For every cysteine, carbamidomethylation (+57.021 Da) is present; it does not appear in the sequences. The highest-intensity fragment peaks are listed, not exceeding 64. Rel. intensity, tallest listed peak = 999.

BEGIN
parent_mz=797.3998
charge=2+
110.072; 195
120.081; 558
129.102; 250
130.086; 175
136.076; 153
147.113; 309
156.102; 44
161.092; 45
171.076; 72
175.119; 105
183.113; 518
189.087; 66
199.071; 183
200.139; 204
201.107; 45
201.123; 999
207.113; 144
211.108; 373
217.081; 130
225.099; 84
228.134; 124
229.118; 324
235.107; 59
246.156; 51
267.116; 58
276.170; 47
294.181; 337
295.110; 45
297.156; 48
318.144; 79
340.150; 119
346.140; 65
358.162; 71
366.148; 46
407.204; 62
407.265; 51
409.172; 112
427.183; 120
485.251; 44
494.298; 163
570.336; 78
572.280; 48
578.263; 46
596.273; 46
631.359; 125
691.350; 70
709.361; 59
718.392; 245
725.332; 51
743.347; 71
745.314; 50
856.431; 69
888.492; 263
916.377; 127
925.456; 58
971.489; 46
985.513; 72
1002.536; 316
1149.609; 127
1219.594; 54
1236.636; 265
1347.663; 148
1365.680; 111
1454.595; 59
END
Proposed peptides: {"EVESFNGLSHSIFK": "60%", "EVESFNGLSHSLFK": "40%"}
The I/L forms fit the peaks equally well.
Fragment assignments, taking the likeliest candidate: Imm-H at 110.072; Imm-F at 120.081; y(1)-H2O at 129.102; y(1)-NH3 at 130.086; y(1) at 147.113; internal ES-CO at 189.087; internal ES-H2O at 199.071; a(2) at 201.123; internal SF-CO at 207.113; b(2)-H2O at 211.108; internal ES at 217.081; internal SH at 225.099; b(2) at 229.118; internal SF at 235.107; y(2)-H2O at 276.170; y(2) at 294.181; b(3)-H2O at 340.150; b(3) at 358.162; y(3) at 407.265; b(4)-H2O at 427.183; internal HSIF at 485.251; y(4) at 494.298; y(5) at 631.359; y(6) at 718.392; b(7)-H2O at 745.314; y(8) at 888.492; y(9)-NH3 at 985.513; y(9) at 1002.536; y(10) at 1149.609; y(11) at 1236.636; y(12)-H2O at 1347.663; y(12) at 1365.680

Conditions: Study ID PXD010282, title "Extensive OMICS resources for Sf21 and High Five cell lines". The study's record names Spodoptera frugiperda and Trichoplusia ni. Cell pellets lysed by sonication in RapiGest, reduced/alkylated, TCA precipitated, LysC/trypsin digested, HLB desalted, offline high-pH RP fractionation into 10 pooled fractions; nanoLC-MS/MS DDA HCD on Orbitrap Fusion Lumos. Sample details: strain: Sf21; material: cells; extract: tryptic peptides, high pH reversed-phase prefractionated; method: MaxQuant Andromeda peak list, HCD FTMS. The protein sample was treated with trypsin for digestion. The software merged each recognised isotope cluster into one peak at charge 1.